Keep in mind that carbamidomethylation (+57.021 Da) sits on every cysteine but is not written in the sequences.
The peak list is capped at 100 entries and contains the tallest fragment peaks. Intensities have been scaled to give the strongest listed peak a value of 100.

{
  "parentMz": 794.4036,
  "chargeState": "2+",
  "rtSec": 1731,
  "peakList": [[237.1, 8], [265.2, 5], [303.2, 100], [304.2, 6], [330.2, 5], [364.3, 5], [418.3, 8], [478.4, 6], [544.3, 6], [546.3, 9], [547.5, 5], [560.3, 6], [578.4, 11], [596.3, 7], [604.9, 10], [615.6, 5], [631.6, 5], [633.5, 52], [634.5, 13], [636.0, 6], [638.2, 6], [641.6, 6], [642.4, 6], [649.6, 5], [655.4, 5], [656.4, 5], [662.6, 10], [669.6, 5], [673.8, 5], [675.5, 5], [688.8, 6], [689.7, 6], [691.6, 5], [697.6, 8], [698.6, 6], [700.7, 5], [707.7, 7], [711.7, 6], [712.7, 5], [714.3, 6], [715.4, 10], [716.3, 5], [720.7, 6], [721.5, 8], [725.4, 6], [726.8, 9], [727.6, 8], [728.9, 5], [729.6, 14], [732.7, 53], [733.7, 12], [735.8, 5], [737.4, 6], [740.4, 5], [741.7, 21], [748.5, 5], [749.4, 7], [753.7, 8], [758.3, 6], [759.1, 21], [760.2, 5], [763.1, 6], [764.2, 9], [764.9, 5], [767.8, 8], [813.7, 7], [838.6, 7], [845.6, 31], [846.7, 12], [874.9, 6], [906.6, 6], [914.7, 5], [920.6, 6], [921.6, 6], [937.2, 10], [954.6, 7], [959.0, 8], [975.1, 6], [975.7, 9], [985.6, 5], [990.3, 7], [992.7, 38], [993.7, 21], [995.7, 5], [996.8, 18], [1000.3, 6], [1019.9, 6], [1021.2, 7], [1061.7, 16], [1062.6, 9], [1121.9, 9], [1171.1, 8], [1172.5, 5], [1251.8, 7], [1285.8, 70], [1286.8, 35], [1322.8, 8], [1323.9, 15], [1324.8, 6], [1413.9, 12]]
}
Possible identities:
* TYDSEFLVSKDKR (almost certain)
Modified residues: none | Share of listed intensity explained: 52% | Protein match: Uncharacterized protein (A0AC11BDH1) | Protein positions: 282-294 | Observed mass: 1586.793 Da
Assignments: 265.2 -> b2, 303.2 -> y2, 418.3 -> y3, 546.3 -> y4, 578.4 -> b5-H2O, 596.3 -> b5, 604.9 -> y10++, 633.5 -> y5, 634.5 -> y5 isotope, 662.6 -> y11++, 725.4 -> b6-H2O, 732.7 -> y6, 733.7 -> y6 isotope, 838.6 -> b7-H2O, 845.6 -> y7, 846.7 -> y7 isotope, 975.7 -> y8-NH3, 992.7 -> y8, 993.7 -> y8 isotope, 1121.9 -> y9, 1285.8 -> b11, 1286.8 -> b11 isotope, 1323.9 -> y11, 1324.8 -> y11 isotope, 1413.9 -> b12

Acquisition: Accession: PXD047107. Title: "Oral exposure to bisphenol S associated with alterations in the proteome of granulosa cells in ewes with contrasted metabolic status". This one is from Ovis aries. Sample details: strain: Ile-de-France; material: granulosa cells from preovulatory follicles; fraction: gel band 1. The protease here was trypsin. Analysis was carried out on LTQ Orbitrap Velos. MS2 resolution: low (0.5 m/z tolerance).